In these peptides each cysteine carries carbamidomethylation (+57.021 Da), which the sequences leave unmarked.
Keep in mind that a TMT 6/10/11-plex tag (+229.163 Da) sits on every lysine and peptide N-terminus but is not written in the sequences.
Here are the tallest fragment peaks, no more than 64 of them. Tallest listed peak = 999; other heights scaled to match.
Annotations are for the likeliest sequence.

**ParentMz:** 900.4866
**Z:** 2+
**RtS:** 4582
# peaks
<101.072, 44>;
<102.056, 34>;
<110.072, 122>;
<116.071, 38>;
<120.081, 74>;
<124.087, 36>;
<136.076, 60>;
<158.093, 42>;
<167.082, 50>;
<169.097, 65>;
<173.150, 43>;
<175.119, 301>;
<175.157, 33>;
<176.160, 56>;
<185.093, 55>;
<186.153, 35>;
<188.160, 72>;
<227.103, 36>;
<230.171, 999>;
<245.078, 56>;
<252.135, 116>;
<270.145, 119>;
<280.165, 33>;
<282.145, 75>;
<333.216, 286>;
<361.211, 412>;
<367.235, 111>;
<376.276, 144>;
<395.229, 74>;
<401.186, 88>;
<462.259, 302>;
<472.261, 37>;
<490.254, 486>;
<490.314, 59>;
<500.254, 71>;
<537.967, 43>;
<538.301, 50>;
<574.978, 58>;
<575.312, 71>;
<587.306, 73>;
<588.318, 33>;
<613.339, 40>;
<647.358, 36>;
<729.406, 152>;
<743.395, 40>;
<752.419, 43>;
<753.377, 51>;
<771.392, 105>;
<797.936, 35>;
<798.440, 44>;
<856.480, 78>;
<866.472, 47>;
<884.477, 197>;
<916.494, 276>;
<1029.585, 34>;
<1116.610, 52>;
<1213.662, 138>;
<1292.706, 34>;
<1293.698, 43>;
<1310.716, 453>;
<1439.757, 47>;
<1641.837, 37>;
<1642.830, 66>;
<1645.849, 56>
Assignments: 175.12 = y1, 647.36 = y5, 916.49 = y8, 1029.59 = y9, 1116.61 = y10, 1213.66 = y11, 1310.72 = y12, 1439.76 = y13, 361.21 = b1, 490.25 = b2, 587.31 = b3, 771.39 = b5, 884.48 = b6, 158.09 = y1-NH3, 1292.71 = y12-H2O, 1293.70 = y12-NH3, 753.38 = b5-H2O, 866.47 = b6-H2O, 333.22 = a1, 462.26 = a2, 743.40 = a5, 856.48 = a6, 167.08 = PS-H2O internal, 169.10 = PA internal, 185.09 = PS internal, 227.10 = EP internal, 252.14 = PAT-H2O internal, 270.15 = PAT internal, 282.15 = PPS internal, 395.23 = PPSI internal, 401.19 = PATM internal, 500.25 = PATMV internal, 613.34 = PATMVL internal, 102.06 = imm(E), 230.17 = whole tag
Leading candidate: MEPPSIPATMVLER
Posterior probability: 99%
Other candidates: none
PTMs: only the fixed ones
Molecular formula: C76[13C]4H135N18[15N]O23S2
Precursor mass error: +3.5 ppm
Matched intensity: 75%
Backbone bonds with an ion: 8 of 13
Source protein: Cardiomyopathy-associated protein 5 (Cmya5, Q70KF4)
Observed mass: 1798.959 Da

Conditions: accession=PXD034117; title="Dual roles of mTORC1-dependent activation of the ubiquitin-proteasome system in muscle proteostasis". The origin of the sample is Mus musculus. Recorded for this sample: material: skeletal muscle. Protein digestion was performed with trypsin. Acquisition was done on Q Exactive HF.